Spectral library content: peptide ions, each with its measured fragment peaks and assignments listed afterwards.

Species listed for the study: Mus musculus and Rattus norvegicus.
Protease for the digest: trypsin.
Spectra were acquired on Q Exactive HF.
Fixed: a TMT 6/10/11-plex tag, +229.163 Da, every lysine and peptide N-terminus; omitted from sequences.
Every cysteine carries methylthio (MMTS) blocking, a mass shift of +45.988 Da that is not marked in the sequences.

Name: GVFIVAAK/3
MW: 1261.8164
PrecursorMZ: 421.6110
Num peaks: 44
115.086 55 int(AA-CO)
120.080 156 imm(F)
143.080 11 int(AA)
143.117 65 int(VA-CO)
171.112 25 int(VA)
173.149 17
175.118 18
176.159 15
186.152 24
188.158 17
227.138 14
230.158 23
230.169 431 cleaved tag
246.077 18
255.132 16
259.195 62 a1
287.190 385 b1
299.671 17
315.257 25
342.708 20
343.243 82
344.253 16
357.259 17
358.263 599 a2
376.273 474 y1
386.257 659 b2
407.762 107
441.301 61
447.310 683 y2
447.341 24
469.295 63
487.305 30
505.331 257 a3
518.347 565 y3
533.325 999 b3
598.337 91
600.392 25 y4-NH3
617.415 90 y4
618.414 185 a4
646.409 697 b4
711.422 21
729.428 57
745.476 129 b5
1228.285 22
Certainty: 99%

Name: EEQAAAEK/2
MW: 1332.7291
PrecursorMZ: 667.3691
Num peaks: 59
110.071 19
136.075 20
149.044 58
155.080 24
167.054 389
173.149 38
175.155 31
184.053 212
186.152 49
188.158 118
212.047 110
225.041 291
230.158 44
230.169 801 cleaved tag
239.093 200
241.081 25
268.976 37
285.008 187
299.059 159
303.019 30
324.983 37
330.211 36
331.215 178 a1
342.994 131
355.067 196
359.026 999
359.210 332 b1
376.273 186 y1
418.993 44
429.085 118
460.258 41 a2
488.253 455 b2
505.279 46
505.314 84 y2
508.258 54
576.351 105 y3
588.316 138 a3
588.809 31
603.273 98
616.311 281 b3
623.283 111
634.847 45
635.272 160
635.772 170
647.388 50 y4
658.361 121 precursor-H2O++
659.351 40 a4
687.347 134 b4
718.424 169 y5
758.383 136 b5
829.420 106 b6
846.483 119 y6
958.465 118 b7
975.527 41 y7
994.499 84
1104.566 84
1175.606 179
1176.609 356
1179.616 269
Certainty: 99%

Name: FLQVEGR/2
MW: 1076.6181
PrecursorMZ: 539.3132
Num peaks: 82
110.071 170
110.074 26
112.086 125 imm(R-NH3)
115.086 96
116.070 133
119.048 33
120.076 19
120.080 426 imm(F)
136.050 166
136.070 23
136.075 413
138.090 30
140.069 21
147.112 23
158.091 313 y1-NH3
158.135 23
169.096 38
172.107 37
173.091 21
173.148 34
175.118 277 y1
182.128 29
183.112 42
186.152 112
188.158 155
191.116 34
192.113 29
193.095 28
195.123 27
198.086 30
202.106 49
210.122 26
211.106 31
215.112 144 y2-NH3
219.060 33
219.111 27
221.091 22
229.166 24
230.169 999 cleaved tag
232.139 534 y2
233.164 40
242.148 97
245.179 318
247.080 126
253.164 34
265.078 48
265.091 953
288.199 34
293.086 630
301.057 25
315.257 51
323.231 49
336.128 177
344.152 27 y3-NH3
349.241 223 a1
376.274 370
377.236 482 b1
378.898 29
380.117 29
408.113 477
433.170 32
437.288 38
462.324 45 a2
489.356 124
490.320 290 b2
507.346 90
523.340 235
529.803 176
555.179 135
572.328 33
618.376 400 b3
670.410 355
689.452 44 a4
701.389 172 y6
717.445 213 b4
785.431 118
846.487 355 b5
848.453 50
919.491 129
920.489 328
922.498 200
923.500 247
Certainty: 98%